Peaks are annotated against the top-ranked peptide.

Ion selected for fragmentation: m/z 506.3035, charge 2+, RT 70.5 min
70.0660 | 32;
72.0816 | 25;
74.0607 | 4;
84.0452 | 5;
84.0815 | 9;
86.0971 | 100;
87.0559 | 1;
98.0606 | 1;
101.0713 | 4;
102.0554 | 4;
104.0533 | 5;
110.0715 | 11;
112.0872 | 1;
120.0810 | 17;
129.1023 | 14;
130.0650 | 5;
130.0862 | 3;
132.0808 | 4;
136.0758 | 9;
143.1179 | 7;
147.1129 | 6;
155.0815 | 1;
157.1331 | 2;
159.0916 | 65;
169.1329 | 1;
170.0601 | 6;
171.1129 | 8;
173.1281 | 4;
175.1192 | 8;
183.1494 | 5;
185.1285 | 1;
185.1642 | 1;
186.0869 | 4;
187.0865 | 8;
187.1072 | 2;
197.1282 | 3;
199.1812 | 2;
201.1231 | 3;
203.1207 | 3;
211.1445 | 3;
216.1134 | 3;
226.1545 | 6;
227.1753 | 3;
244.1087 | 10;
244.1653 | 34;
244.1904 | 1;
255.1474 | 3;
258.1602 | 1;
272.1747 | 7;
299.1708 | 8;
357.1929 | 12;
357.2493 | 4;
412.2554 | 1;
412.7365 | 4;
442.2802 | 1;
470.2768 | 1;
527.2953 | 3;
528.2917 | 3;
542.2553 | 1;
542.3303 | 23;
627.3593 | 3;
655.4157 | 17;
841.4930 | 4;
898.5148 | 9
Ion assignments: [(147.1129, "y1"), (244.1653, "y2"), (357.2493, "y3"), (542.3303, "y5"), (655.4157, "y6"), (841.4930, "y7"), (898.5148, "y8"), (171.1129, "b2"), (357.1929, "b3"), (470.2768, "b4"), (527.2953, "b5"), (129.1023, "y1-H2O"), (130.0862, "y1-NH3"), (226.1545, "y2-H2O"), (412.7365, "y7-NH3++"), (143.1179, "a2"), (442.2802, "a4"), (183.1494, "internal-LP-CO"), (186.0869, "internal-GQ"), (211.1445, "internal-LP"), (216.1134, "internal-GW-CO"), (244.1087, "internal-GW"), (299.1708, "internal-LGQ"), (412.2554, "internal-LGQL"), (70.0660, "imm P"), (84.0452, "imm Q-NH3"), (84.0815, "imm K-NH3"), (86.0971, "imm L/I"), (101.0713, "imm Q"), (159.0916, "imm W")]
Best hit: LGWLGQLPK
Confidence in the match: 0.99
Mods: none; Elemental formula: C49H78N12O11; Mass error: +1.1 ppm; Explained intensity: 72%; Cleavages seen: 8 of 8; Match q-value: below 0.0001; Protein match: Hydroxymethylglutaryl-CoA lyase (MXAN_3753, Q1D5Y8); Residues: 12-20; Taxon: Myxococcus xanthus; Measured neutral mass: 1010.592 Da

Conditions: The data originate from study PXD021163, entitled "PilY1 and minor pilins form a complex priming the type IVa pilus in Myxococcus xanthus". Sample from Myxococcus xanthus DK 1622. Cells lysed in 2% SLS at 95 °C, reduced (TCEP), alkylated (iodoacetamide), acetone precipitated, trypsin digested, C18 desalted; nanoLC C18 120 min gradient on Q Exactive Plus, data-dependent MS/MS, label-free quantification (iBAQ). Sample details: strain: DK1622 derivative. Protease for the digest: trypsin.